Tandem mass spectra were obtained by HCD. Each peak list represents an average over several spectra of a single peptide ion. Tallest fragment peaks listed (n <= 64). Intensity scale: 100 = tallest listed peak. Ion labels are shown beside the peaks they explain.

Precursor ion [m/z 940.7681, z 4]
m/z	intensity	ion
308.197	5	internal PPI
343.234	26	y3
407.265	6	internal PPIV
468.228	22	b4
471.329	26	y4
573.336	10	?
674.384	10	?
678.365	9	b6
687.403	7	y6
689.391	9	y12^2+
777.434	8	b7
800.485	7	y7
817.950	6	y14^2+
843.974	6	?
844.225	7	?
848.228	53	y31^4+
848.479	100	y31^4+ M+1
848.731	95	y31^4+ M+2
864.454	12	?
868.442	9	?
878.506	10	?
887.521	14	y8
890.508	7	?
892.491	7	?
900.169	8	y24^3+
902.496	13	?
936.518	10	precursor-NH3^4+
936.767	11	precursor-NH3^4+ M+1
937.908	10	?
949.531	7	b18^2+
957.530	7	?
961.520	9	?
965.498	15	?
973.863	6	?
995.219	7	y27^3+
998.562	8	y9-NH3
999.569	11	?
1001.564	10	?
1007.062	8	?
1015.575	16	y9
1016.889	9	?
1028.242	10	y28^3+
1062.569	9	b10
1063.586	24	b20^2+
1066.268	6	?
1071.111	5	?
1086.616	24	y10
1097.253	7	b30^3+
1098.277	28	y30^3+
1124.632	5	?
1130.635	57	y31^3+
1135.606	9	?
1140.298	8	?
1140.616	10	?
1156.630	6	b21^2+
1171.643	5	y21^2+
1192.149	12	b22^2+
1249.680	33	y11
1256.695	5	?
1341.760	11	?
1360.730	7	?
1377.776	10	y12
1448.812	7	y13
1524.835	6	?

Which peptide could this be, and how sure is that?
{"C[Pyro-carbamidomethyl]VKPPIVIGDISRPAPITVEWAKYAQSLTDKPVK": "99%"}